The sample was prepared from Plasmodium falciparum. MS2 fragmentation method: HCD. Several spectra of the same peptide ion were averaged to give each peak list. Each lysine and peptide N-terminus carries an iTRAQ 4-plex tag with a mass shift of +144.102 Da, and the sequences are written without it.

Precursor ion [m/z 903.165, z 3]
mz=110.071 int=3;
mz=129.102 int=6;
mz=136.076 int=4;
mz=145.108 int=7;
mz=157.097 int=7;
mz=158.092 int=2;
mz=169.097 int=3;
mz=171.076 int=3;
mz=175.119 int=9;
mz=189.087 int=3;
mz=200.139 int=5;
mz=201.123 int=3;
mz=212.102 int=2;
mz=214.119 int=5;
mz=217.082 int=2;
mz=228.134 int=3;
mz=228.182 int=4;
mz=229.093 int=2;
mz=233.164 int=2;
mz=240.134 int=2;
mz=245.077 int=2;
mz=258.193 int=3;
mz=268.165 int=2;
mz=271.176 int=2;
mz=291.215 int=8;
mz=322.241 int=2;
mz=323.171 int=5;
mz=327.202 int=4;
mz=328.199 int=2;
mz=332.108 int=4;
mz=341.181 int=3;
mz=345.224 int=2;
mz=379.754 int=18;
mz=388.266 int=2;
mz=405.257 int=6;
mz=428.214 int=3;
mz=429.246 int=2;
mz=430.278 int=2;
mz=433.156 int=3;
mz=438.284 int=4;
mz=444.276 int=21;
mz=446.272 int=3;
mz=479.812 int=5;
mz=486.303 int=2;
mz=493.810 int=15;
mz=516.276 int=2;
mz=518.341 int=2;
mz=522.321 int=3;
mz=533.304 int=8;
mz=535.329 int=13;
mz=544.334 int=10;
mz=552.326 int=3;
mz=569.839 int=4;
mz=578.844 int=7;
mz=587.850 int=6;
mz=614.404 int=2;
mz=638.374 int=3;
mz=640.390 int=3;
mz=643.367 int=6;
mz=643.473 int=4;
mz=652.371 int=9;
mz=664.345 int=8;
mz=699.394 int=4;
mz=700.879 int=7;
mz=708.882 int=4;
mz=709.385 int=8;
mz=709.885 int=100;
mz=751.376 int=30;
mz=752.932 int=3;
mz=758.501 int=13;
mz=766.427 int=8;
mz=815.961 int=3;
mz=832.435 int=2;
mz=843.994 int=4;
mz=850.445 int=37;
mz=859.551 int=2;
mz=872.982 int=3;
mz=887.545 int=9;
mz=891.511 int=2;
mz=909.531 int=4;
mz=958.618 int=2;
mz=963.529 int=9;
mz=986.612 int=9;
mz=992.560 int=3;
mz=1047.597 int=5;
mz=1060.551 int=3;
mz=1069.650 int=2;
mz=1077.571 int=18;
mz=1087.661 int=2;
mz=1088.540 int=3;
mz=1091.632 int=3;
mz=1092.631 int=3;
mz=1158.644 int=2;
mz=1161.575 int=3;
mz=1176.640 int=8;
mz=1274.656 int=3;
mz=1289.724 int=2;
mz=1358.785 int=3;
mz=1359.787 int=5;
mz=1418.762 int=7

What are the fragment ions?
y1 at 175.119; y3 at 345.224; y4 at 446.272; y5 at 533.304; y6 at 664.345; y7 at 751.376; y8 at 850.445; y9 at 963.529; y10 at 1077.571; y11 at 1176.640; y12 at 1289.724; b1 at 258.193; b3 at 643.473; b3 2+ at 322.241; b4 at 758.501; b4 2+ at 379.754; b5 at 887.545; b5 2+ at 444.276; b6 at 986.612; b6 2+ at 493.810; b7 at 1087.661; b7 2+ at 544.334; b8 2+ at 587.850; b9 2+ at 652.371; b10 at 1418.762; b10 2+ at 709.885; b11 2+ at 766.427; b12 2+ at 815.961; b13 2+ at 872.982; y1-NH3 at 158.092; y2-NH3 at 271.176; y3-NH3 at 328.199; y4-NH3 at 429.246; y5-NH3 at 516.276; y8-H2O at 832.435; y10-NH3 at 1060.551; b7-H2O at 1069.650; b7-H2O 2+ at 535.329; b8-H2O 2+ at 578.844; b9-H2O 2+ at 643.367; b10-H2O 2+ at 700.879; a5 at 859.551; a6 at 958.618; internal-TS-H2O at 171.076; internal-TS at 189.087; internal-NI-CO at 200.139; internal-VT at 201.123; internal-VN at 214.119; internal-SE at 217.082; internal-NI at 228.134; internal-DE at 245.077; internal-IVN at 327.202; internal-SED at 332.108; internal-TSED at 433.156; whole tag at 145.108

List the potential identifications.
ILKDEVTSEDIVNIVSMSTGIR
Est. probability: 0.99
Next best: nothing close

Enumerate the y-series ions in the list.
y1, y3, y4, y5, y6, y7, y8, y9, y10, y11 and y12.

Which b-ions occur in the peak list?
b1, b3, b4, b5, b6, b7, b8, b9, b10, b11, b12 and b13.

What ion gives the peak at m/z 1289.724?
For m/z 1289.724, the assignment is y12: the last 12 residues (IVNIVSMSTGIR), charge 1+.